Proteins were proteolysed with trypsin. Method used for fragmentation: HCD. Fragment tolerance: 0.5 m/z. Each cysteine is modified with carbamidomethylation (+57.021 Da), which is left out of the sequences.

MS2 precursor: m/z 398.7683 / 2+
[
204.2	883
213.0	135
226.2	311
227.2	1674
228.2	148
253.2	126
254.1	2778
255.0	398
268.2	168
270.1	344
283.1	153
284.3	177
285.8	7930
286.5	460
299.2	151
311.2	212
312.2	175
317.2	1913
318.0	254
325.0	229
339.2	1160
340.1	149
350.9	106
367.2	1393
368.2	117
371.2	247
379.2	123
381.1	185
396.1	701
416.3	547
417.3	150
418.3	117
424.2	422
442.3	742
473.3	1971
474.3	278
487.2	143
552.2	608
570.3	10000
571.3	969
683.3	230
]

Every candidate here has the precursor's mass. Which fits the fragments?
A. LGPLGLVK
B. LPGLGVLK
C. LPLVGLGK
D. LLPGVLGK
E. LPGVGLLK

Best fit: D
Ion matches (b and y): 4 for A, 4 for B, 4 for C, 9 for D and 4 for E.

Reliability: 0.99
Ions assigned: 204.2 = y2, 227.2 = b2, 285.8 = y6²⁺, 317.2 = y3, 416.3 = y4, 417.3 = y4 isotope, 473.3 = y5, 474.3 = y5 isotope, 570.3 = y6, 571.3 = y6 isotope, 683.3 = y7